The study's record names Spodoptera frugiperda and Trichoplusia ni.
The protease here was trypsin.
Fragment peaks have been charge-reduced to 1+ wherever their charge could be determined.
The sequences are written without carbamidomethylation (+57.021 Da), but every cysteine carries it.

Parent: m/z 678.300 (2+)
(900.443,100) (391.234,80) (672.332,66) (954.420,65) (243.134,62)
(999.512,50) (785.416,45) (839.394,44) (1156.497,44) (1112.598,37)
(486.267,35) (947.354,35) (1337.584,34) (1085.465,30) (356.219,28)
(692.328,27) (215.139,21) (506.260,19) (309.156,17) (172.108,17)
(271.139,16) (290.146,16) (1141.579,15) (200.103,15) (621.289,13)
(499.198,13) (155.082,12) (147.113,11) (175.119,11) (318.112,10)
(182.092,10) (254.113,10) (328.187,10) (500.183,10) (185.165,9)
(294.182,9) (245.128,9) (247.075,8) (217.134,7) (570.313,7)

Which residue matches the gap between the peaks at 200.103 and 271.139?
The gap equals 71.036 and corresponds to alanine (A), which has a residue mass of 71.037.

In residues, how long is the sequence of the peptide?
The peptide has 12 residues.

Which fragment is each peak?
y3 (391.23), y8 (954.42), y7 (839.39), y10 (1156.50), b9-H2O (947.35), y9 (1085.47), y6 (692.33), y4 (506.26), a2 (172.11), b3 (271.14), b2 (200.10), y5 (621.29), b5-H2O (499.20), y1 (147.11), internal-AMD (318.11), b2-H2O (182.09), b3-NH3 (254.11), b5-NH3 (500.18), y2 (294.18), internal-PF (245.13), internal-MD (247.08), internal-PF-CO (217.13)

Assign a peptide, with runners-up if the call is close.
#1 QAAMDFADDPFK (99%)

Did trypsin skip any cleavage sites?
None present.

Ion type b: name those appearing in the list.
b2 and b3.

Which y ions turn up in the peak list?
y1, y2, y3, y4, y5, y6, y7, y8, y9 and y10.

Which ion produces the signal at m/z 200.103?
m/z: 200.103 | Ion: b2 | Description: the first 2 residues (QA), charge 1+